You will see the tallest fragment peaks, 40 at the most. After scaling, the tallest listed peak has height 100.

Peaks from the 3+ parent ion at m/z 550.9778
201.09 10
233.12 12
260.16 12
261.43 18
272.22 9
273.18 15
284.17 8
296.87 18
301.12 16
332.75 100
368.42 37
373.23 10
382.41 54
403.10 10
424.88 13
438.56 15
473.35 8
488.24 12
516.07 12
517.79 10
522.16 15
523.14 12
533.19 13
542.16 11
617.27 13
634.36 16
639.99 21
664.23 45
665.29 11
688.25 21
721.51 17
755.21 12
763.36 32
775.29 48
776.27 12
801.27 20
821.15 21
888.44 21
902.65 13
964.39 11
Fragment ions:
260.16	y2
332.75	b6 2+
373.23	y3
382.41	b7 2+
438.56	b8 2+
473.35	b9-H2O 2+
488.24	y4
517.79	b10 2+
617.27	y5
639.99	b12 2+
664.23	b6
665.29	b6 M+1
688.25	y6
763.36	b7
775.29	y7
776.27	y7 M+1
888.44	y8
Peptide call: AALRHDVISAEDLLK
Confidence in the match: 0.99
Formula: C72H123N21O23 | Calculated monoisotopic mass: 1649.9101 Da | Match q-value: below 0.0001 | From protein: Uncharacterized protein YdhJ (ydhJ, O05502) | Precursor neutral mass: 1649.912 Da | Stretches of unproven order: A1-D6, L14-K15

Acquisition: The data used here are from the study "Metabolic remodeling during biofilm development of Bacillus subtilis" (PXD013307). organism=Bacillus subtilis subsp. subtilis NCIB 3610 = ATCC 6051 = DSM 10. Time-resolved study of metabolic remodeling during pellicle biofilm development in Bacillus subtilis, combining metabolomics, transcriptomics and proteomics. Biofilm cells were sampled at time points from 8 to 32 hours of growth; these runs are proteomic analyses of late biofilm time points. Protease for the digest: trypsin. How were the ions fragmented? By HCD. Fragments were measured at unit resolution, so match them within 0.5 m/z.